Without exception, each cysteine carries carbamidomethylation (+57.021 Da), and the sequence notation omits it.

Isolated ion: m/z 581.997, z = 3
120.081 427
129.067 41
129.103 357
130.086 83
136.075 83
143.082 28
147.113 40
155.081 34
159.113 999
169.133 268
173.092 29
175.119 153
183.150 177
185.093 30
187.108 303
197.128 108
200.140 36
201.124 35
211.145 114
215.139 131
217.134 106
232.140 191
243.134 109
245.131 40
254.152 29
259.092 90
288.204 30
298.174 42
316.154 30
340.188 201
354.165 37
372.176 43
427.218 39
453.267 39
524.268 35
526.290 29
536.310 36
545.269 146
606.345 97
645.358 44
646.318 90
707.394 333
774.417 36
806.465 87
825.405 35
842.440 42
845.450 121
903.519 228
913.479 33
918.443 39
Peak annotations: 147.11 [y1], 606.35 [y6], 707.39 [y7], 806.47 [y8], 903.52 [y9], 187.11 [b2], 526.29 [b5], 129.10 [y1-H2O], 130.09 [y1-NH3], 159.11 [a2], 298.17 [int. SPI], 340.19 [int. PIE], 427.22 [int. SPIE]
Sequences that fit:
* VSPIEITTPVTTTTGVK [good]
Chemical formula: C77H134N18O27 | Intensity explained: 48% | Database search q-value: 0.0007 | Order not fixed by the main ion series: V1-S2, P3-E5, I6-T8, T12-V16

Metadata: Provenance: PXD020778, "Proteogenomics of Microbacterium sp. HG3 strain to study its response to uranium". Biological source: Microbacterium sp. Recorded for this sample: strain: HG3. Cleavage enzyme: trypsin. The measurements were made on Q Exactive HF.